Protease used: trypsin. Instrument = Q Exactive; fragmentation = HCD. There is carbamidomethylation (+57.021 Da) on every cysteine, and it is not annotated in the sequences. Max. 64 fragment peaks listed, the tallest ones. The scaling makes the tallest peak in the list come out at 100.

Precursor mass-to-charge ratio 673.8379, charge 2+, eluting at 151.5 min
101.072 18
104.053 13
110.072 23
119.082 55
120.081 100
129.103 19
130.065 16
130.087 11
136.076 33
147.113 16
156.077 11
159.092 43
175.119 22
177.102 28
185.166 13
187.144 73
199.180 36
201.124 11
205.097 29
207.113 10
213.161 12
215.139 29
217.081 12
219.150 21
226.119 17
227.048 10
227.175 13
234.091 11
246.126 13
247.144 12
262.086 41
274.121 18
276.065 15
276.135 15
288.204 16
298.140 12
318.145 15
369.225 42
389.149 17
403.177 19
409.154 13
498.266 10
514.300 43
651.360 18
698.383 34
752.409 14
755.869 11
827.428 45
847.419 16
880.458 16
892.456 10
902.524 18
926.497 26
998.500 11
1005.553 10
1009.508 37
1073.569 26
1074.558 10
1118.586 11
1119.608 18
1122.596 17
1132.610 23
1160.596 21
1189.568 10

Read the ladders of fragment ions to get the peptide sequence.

The neutral mass is 1345.661 Da for the 2+ precursor at m/z 673.8379.

y ladder as read from the C-terminus, with water plus a proton (19.018) as the base:
y1 175.119: +156.101 = R
y3 369.225: +194.106 = a gap consistent with P + P
y4 498.266: +129.041 = E
y6 698.383: +200.117 = possibly L/I + S, or T + V (order not shown)
y7 827.428: +129.045 = E
y8 926.497: +99.069 = V
y9 1073.569: +147.072 = F
y10 1160.596: +87.027 = S
From the last y ion to the intact peptide (MH+): 186.07 = W

Putting the steps together: WSFVE<gap 200.117>E<gap 194.106>R. This is not a full sequence.

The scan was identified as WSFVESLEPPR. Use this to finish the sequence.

200.117 = SL (calculated 200.116)
194.106 = PP (calculated 194.106)
Total: 1345.667 Da calculated, 1345.661 Da from the precursor.

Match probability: 99%
Fragment matches: 175.119 y1+, 369.225 y3+, 498.266 y4+, 698.383 y6+, 827.428 y7+, 926.497 y8+, 1073.569 y9+, 1160.596 y10+, 274.121 b2+, 403.177 b3-H2O+, 246.126 a2+, 120.081 immonium F, 159.092 immonium W
Apparently also in the isolation window: TCFVDCLIEQTHPEIR (3+, m/z 673.32): 262.086 b2+, 288.204 y2+, 409.154 b3+, 514.300 y4+, 651.360 y5+, 752.409 y6+, 1009.508 y8+, 1122.596 y9+